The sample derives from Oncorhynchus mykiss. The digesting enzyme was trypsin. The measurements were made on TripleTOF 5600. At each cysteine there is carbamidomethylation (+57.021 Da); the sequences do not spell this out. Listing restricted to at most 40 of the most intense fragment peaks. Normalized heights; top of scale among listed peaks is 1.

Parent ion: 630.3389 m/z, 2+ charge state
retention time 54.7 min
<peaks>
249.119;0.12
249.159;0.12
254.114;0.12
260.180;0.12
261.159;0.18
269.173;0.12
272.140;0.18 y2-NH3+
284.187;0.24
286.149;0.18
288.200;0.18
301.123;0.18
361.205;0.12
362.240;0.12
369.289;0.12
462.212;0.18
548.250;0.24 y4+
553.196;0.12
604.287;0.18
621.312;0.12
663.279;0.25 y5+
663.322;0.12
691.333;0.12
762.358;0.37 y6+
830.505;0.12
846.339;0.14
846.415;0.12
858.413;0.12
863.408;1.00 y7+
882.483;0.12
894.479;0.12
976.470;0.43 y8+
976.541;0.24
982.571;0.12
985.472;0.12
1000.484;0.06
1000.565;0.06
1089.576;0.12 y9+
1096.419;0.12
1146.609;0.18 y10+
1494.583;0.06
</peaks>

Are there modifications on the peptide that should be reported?
No, nothing to report.

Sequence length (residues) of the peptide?
The peptide has 11 residues.

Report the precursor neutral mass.
The calculation (m/z − 1.00728) × 2 returns 1258.663 Da.

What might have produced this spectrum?
IGLITVDQMNR (99%)